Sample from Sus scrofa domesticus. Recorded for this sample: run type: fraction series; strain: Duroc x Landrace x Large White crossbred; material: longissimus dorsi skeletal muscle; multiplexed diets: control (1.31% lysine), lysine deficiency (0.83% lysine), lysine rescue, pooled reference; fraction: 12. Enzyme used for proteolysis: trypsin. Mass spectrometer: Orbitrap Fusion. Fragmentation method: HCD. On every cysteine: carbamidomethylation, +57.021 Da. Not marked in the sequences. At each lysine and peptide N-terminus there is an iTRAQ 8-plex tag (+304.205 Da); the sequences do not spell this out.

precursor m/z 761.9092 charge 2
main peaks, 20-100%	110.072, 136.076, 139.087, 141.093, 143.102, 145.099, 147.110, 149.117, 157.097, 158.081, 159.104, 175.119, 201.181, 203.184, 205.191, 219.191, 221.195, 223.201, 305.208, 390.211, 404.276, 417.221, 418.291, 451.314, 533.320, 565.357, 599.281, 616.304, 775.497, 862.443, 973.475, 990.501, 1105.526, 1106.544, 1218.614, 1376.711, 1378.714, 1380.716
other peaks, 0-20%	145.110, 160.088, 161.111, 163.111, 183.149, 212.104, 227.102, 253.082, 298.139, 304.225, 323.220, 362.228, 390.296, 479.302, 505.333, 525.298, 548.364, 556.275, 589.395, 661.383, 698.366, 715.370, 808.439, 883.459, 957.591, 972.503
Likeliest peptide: LN(deam)QFVPEAGSR
Conf.: 0.99
Other candidates: -
Modifications: deamidation on N2; Chemical formula: C60[13C]7H107N18[15N]O21; Error: -3.7 ppm; Explained intensity: 32%; Cleavages seen: 7 of 10; Observed mass: 1521.804 Da; Stretches of unproven order: P6-E7, A8-S10
Identified fragments: 175.119: y1, 298.139: int PEA, 390.211: y4, 390.296: a1, 418.291: b1, 505.333: a2, 533.320: b2, 599.281: y6-NH3, 616.304: y6, 661.383: b3, 715.370: y7, 808.439: b4, 862.443: y8, 972.503: y9-H2O, 973.475: y9-NH3, 990.501: y9, 1105.526: y10